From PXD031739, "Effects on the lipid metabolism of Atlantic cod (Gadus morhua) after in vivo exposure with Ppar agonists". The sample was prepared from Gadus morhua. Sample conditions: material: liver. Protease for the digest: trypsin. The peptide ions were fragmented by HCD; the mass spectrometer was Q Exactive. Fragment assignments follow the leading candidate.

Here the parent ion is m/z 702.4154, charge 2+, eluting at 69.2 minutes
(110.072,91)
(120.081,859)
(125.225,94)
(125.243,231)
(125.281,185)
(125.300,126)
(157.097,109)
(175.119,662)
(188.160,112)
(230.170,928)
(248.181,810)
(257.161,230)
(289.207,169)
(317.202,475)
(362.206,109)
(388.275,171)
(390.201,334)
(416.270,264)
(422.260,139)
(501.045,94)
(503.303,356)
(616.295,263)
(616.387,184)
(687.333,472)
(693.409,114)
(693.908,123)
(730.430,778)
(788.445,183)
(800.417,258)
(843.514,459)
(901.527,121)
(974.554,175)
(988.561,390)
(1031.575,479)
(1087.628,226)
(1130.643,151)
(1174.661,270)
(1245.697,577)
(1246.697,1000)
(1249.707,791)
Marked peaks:
* 175.119 = y1
* 788.445 = y7
* 901.527 = y8
* 988.561 = y9
* 1087.628 = y10
* 317.202 = b1
* 416.270 = b2
* 503.303 = b3
* 616.387 = b4
* 730.430 = b5
* 843.514 = b6
* 974.554 = b7
* 1031.575 = b8
* 1130.643 = b9
* 257.161 = y2-NH3
* 289.207 = a1
* 388.275 = a2
* 693.409 = precursor-H2O++
* 693.908 = precursor-NH3++
* 157.097 = int GV
* 230.170 = intact tag
Interpretation: [TMT6plex]-SVSINLMGVVR, almost certain, 99%
Molecular formula: C58[13C]4H111N16[15N]O17S
Mass error: -0.5 ppm
Backbone bonds with an ion: 10 of 10
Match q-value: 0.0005
Protein: 15-hydroxyprostaglandin dehydrogenase [NAD(+)] (zgc:56585, A0A8C5B5R8)
Position in protein: 185-195
Neutral mass: 1402.816 Da